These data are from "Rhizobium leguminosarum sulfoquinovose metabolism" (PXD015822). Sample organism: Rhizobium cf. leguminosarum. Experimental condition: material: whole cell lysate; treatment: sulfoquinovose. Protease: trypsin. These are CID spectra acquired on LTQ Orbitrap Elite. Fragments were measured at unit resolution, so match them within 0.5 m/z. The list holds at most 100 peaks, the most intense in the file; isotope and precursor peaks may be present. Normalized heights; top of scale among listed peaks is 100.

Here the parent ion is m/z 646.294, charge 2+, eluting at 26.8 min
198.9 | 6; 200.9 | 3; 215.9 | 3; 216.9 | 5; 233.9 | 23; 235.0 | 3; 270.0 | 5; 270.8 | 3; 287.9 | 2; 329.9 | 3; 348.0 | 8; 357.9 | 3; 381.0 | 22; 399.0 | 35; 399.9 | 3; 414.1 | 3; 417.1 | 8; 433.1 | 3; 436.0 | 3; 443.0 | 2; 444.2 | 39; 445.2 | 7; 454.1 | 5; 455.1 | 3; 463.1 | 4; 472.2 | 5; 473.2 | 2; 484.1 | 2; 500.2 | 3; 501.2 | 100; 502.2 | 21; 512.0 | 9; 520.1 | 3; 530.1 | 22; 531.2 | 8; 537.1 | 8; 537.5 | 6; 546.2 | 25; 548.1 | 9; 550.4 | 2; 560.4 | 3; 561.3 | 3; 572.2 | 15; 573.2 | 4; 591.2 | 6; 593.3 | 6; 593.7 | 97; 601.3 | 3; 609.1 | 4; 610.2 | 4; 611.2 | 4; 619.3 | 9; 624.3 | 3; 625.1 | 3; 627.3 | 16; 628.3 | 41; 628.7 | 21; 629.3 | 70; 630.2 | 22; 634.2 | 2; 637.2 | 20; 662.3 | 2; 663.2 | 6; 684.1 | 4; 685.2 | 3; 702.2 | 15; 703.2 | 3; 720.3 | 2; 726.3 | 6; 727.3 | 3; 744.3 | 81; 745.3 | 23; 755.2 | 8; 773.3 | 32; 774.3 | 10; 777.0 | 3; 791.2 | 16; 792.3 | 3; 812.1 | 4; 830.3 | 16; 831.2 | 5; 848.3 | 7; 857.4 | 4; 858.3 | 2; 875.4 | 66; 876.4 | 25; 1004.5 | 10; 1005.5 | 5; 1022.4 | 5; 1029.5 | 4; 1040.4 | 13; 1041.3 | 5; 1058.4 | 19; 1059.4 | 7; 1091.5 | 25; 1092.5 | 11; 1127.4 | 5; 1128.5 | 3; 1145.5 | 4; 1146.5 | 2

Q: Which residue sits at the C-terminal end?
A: Lysine, K.

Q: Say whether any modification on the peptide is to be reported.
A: Nope.

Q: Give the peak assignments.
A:
- y_5, 501.2
- y_8, 744.3
- y_7, 629.3
- y_9, 875.4
- y_4, 444.2
- b_4-H2O, 399.0
- b_8-H2O, 773.3
- y_9 isotope, 876.4
- y_11, 1091.5
- y_11++, 546.2
- y_8 isotope, 745.3
- b_5-H2O, 530.1
- y_7 isotope, 630.2
- y_5 isotope, 502.2
- precursor-H2O++, 637.2
- b_11, 1058.4
- b_9-H2O, 830.3
- b_8, 791.2
- b_7-H2O, 702.2
- y_6, 572.2
- b_11-H2O, 1040.4
- y_11 isotope, 1092.5
- y_10, 1004.5
- b_8-H2O isotope, 774.3
- b_5, 548.1
- b_4, 417.1
- b_5-H2O isotope, 531.2
- b_9, 848.3
- y_4 isotope, 445.2
- b_11 isotope, 1059.4
- b_6, 663.2
- y_8-H2O, 726.3
- b_9-H2O isotope, 831.2
- b_3-H2O, 270.0
- y_10 isotope, 1005.5
- b_11-H2O isotope, 1041.3
- b_12-H2O, 1127.4
- y_9-H2O, 857.4
- y_6 isotope, 573.2
- a_5, 520.1
- b_8 isotope, 792.3
- b_4-H2O isotope, 399.9
- b_12-H2O isotope, 1128.5
- b_7-H2O isotope, 703.2
- b_7, 720.3

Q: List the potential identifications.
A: EASEMDGAGPISK (prob. 0.99)

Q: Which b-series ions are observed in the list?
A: b4, b5, b6, b7, b8, b9 and b11.

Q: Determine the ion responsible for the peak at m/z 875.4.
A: m/z 875.4: y_9, the last 9 residues (MDGAGPISK), charge 1+.

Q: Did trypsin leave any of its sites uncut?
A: There are none.

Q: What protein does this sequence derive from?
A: Sugar ABC transporter permease (A4A59_28330, A0A154IE64, Rhizobium leguminosarum), residues 187 to 199; number of other genes with the same peptide: 11.